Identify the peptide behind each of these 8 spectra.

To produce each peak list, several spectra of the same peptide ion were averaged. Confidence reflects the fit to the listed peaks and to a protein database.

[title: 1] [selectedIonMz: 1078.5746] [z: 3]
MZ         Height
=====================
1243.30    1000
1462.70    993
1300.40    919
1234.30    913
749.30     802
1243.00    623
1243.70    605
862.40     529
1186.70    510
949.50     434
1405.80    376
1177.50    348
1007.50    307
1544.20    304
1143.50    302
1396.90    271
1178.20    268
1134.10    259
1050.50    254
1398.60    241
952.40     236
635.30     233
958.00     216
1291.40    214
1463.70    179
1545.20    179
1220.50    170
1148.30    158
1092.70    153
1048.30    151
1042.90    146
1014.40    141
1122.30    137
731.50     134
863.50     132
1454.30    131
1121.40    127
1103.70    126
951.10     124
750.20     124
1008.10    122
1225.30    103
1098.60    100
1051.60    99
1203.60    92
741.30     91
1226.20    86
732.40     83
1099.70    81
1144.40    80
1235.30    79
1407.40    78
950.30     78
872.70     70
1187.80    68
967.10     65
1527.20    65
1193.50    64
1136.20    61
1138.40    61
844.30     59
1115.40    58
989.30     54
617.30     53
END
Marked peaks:
y5-H2O 617.30
y5 635.30
y6 749.30
y6 M+1 750.20
y7 862.40
y7 M+1 863.50
y8 949.50
b18++ 958.00
b19++ 1007.50
y9 1050.50
y9 M+1 1051.60
b21++ 1092.70
y10 1121.40
b22-H2O++ 1134.10
b22++ 1143.50
b23++ 1186.70
y11-NH3 1203.60
y11 1220.50
b24-H2O++ 1234.30
b24++ 1243.30
b25++ 1300.40
y26++ 1407.40
b28++ 1462.70
b29++ 1544.20
Best match: GLHIPNPAELGPYDVLVEVVATSINPLDYK
Match probability: 0.99

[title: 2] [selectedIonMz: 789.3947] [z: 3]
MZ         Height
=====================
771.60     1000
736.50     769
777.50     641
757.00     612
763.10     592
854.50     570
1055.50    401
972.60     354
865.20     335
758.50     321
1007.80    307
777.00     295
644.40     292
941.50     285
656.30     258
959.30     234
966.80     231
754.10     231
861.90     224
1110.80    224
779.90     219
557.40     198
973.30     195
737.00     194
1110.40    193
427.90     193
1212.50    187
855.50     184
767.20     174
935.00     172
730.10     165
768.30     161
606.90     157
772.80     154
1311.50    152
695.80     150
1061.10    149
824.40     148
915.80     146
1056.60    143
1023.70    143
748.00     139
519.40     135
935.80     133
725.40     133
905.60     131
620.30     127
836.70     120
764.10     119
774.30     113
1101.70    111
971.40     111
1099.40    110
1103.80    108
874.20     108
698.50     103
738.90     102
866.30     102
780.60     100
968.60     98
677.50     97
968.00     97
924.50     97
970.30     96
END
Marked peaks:
y8++ 427.90
y5 557.40
b11++ 606.90
b6 620.30
y6 644.40
b12++ 656.30
y13++ 698.50
b14-H2O++ 748.00
b14++ 757.00
y14-H2O++ 763.10
y14++ 771.60
b8 824.40
y8 854.50
y8 M+1 855.50
b16++ 861.90
y16++ 874.20
b17++ 905.60
y17++ or y9-NH3 924.50
y9 941.50
b9 971.40
y10 1055.50
y10 M+1 1056.60
b20++ 1061.10
b10 1099.40
b21-H2O++ 1101.70
b21++ 1110.80
b11 1212.50
b12 1311.50
Best match: AAC[Carbamidomethyl]ESTGFFQIVNSPISPDVVK
Match probability: 0.99

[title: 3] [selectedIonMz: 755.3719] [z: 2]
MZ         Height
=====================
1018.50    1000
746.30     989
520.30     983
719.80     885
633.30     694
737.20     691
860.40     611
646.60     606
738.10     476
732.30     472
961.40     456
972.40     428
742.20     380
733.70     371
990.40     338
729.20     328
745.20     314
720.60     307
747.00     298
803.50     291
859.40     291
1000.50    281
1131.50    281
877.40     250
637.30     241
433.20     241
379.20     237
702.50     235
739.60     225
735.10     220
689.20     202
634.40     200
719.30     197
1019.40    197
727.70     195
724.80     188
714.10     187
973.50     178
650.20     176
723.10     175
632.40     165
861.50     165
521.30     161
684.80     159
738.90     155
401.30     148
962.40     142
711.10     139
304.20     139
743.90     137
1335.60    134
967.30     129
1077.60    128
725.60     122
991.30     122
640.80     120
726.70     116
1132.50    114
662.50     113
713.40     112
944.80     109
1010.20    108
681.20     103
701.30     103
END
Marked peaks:
y2 304.20
b3 379.20
y3 433.20
y4 520.30
b6-H2O 632.40
y5 633.30
y5 M+1 634.40
y12++ 646.60
b6 650.20
b7-H2O 689.20
y13++ 719.80
y6 732.30
p-H2O++ 746.30
y7 803.50
b9-H2O 859.40
y8 860.40
y8 M+1 861.50
b9 877.40
y9 961.40
y9 M+1 962.40
b10-H2O 972.40
b10-H2O M+1 973.50
b10 990.40
b10 M+1 991.30
y10-H2O 1000.50
y10 1018.50
y10 M+1 1019.40
b11 1077.60
y11 1131.50
y11 M+1 1132.50
b13 1335.60
Best match: AFC[Carbamidomethyl]IGTGAVISEER
Match probability: 0.99

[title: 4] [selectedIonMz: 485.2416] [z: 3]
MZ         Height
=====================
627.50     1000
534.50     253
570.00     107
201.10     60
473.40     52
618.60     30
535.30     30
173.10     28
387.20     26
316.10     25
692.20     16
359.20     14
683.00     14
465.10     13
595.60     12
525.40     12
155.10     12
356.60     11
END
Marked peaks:
a2 173.10
b2 201.10
b3 316.10
b4 387.20
y9++ 534.50
y10++ 570.00
y11++ 627.50
Best match: AEDAPVM[Oxidation]IDHAIR
Match probability: 0.90

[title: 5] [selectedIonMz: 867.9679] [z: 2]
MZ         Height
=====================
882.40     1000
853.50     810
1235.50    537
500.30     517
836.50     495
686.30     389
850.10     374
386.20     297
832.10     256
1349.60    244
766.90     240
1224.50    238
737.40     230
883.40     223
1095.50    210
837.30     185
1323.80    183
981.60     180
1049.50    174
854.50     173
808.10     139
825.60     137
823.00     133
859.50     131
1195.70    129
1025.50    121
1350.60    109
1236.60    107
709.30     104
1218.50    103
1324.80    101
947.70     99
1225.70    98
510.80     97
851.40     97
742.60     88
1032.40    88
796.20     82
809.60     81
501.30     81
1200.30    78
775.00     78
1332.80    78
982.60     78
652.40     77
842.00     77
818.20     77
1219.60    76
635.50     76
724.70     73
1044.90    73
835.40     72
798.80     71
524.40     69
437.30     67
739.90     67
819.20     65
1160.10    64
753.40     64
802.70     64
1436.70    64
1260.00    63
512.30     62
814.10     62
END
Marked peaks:
y3 386.20
y4 500.30
y4 M+1 501.30
y5 686.30
b8-NH3 737.40
b9-H2O 835.40
b9-NH3 836.50
b9 853.50
b9 M+1 854.50
y7 882.40
y7 M+1 883.40
y8 981.60
y8 M+1 982.60
b11-NH3 1032.40
b11 1049.50
y9 1095.50
b12-NH3 1218.50
b12-NH3 M+1 1219.60
y10 1224.50
y10 M+1 1225.70
b12 1235.50
b12 M+1 1236.60
y11 1323.80
y11 M+1 1324.80
b13-NH3 1332.80
b13 1349.60
b13 M+1 1350.60
y12 1436.70
Best match: AIGGIVENVPVWNPNR
Match probability: 0.99

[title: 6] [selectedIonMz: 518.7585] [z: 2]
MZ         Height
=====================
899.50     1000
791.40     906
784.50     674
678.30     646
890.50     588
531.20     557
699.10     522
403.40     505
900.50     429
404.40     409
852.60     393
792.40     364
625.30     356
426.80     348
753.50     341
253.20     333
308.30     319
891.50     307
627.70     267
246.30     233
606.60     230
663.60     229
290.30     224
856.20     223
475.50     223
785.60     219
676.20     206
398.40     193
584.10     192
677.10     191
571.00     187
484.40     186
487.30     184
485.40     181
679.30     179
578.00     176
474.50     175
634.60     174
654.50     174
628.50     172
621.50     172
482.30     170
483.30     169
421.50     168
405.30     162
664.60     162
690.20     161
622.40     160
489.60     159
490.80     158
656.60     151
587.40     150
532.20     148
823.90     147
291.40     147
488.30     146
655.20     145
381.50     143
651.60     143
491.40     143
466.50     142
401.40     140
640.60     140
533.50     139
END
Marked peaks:
y2 246.30
b2 253.20
b4 531.20
b4 M+1 532.20
y5 621.50
b5 678.30
b5 M+1 679.30
y6 784.50
y6 M+1 785.60
b6 791.40
b6 M+1 792.40
b7 890.50
b7 M+1 891.50
y7 899.50
y7 M+1 900.50
Best match: HDYDFIVK
Match probability: 0.99

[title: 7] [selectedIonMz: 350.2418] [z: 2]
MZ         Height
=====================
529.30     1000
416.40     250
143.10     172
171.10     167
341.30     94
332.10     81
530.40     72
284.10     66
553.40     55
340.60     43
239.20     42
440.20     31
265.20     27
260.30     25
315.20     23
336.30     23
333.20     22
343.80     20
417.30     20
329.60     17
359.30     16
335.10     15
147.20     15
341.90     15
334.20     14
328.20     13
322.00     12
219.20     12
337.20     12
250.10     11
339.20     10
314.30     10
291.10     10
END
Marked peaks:
a2 143.10
b2 171.10
y2 260.30
y5++ 265.20
b3 284.10
y4 416.40
y4 M+1 417.30
b5 440.20
y5 529.30
y5 M+1 530.40
b6 553.40
Best match: GLLGVIK
Match probability: 0.99

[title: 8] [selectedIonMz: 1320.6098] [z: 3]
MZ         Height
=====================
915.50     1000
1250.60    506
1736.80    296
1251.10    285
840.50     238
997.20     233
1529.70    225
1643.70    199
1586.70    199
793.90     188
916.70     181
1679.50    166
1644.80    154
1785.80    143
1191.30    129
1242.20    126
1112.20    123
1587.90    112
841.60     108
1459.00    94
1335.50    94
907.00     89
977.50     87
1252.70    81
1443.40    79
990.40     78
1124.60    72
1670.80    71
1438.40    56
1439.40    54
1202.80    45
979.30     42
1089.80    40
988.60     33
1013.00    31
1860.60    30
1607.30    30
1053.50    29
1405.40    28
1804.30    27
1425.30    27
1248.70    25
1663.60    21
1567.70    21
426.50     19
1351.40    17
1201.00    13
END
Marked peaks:
y4 426.50
y8 840.50
y8 M+1 841.60
y16++ 915.50
y9 977.50
y17++ 997.20
y19++ 1112.20
y10 1124.60
y32+++ 1191.30
y21++ 1250.60
y11 1252.70
y23++ 1335.50
y27++ 1529.70
y14-H2O 1567.70
y28++ 1586.70
y29++ 1643.70
y30++ 1679.50
y32++ 1785.80
Best match: ELFVNANDGSNEGIYNTEYPFFSVQFHPESTPGPR
Match probability: 0.99

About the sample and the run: Sample organism: Schizosaccharomyces pombe. The method of fragmentation was CID. Fragment masses are of low resolution, good to about 0.5 m/z.